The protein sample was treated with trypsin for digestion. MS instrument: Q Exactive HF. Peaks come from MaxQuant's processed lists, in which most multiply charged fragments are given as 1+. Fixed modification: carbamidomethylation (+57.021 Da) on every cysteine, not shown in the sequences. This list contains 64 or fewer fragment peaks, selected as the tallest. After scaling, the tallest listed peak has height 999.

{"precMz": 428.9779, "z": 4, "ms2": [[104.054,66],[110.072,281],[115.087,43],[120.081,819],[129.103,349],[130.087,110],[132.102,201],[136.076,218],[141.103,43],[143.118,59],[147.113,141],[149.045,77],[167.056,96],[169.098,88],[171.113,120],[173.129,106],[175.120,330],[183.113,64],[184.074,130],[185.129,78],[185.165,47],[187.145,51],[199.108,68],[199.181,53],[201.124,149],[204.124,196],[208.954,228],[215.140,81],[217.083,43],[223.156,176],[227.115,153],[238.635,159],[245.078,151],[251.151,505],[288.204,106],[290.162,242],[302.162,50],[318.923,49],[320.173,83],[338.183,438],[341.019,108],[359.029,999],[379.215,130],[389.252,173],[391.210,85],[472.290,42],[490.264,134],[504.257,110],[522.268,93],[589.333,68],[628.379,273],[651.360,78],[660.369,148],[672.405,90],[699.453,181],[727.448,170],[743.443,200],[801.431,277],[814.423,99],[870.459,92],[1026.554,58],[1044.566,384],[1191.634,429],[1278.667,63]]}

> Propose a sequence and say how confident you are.
HLSPSFSRPPSMTIR - 0.99

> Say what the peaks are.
[(104.05, "immonium M"), (110.07, "immonium H"), (120.08, "immonium F"), (173.13, "LS-CO internal"), (175.12, "y1"), (183.11, "LS-H2O internal"), (187.15, "TI-CO internal"), (201.12, "LS internal"), (215.14, "TI internal"), (223.16, "a2"), (251.15, "b2"), (288.20, "y2"), (320.17, "b3-H2O"), (338.18, "b3"), (389.25, "y3"), (391.21, "FSR internal"), (504.26, "b5-H2O"), (522.27, "b5"), (801.43, "y7"), (1026.55, "y9-H2O"), (1044.57, "y9"), (1191.63, "y10"), (1278.67, "y11")]